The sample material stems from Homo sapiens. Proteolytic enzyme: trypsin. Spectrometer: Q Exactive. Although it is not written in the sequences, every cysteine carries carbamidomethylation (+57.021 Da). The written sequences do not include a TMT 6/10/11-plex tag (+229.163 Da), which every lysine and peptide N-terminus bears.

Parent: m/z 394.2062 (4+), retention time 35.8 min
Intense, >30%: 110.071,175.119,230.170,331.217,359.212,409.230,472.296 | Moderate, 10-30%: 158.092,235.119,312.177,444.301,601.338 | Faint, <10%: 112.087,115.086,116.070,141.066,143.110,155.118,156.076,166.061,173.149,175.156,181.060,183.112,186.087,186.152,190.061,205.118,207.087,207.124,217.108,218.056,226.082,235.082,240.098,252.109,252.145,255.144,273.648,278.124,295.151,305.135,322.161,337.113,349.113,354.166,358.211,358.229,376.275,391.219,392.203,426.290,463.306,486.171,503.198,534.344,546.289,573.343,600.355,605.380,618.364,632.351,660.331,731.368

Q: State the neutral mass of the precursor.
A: Neutral mass = 4 × (m/z − 1.00728) = 1572.796 Da.

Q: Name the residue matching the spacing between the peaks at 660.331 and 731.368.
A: The two peaks differ by 71.037; this matches alanine (A), residue mass 71.037.

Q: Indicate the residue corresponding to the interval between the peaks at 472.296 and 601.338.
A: The residue matching the gap of 129.042 is glutamate (E), residue mass 129.043.

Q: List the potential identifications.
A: ELEQNANHPHR
Confidence: 0.99
Competing matches: none

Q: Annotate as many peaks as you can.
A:
  110.071 immonium H
  112.087 immonium R-NH3
  158.092 y1-NH3
  175.119 y1
  186.087 internal NA
  205.118 y3++
  207.124 internal HP-CO
  230.170 cleaved tag
  235.119 internal HP
  252.109 internal NH
  273.648 y4++
  295.151 y2-NH3
  312.177 y2
  331.217 a1
  359.212 b1
  391.219 y3-H2O
  392.203 y3-NH3
  409.230 y3
  444.301 a2
  472.296 b2
  546.289 y4
  573.343 a3
  601.338 b3
  660.331 y5
  731.368 y6

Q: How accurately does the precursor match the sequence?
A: We calculate m/z 394.2063, so the error is -0.2 ppm.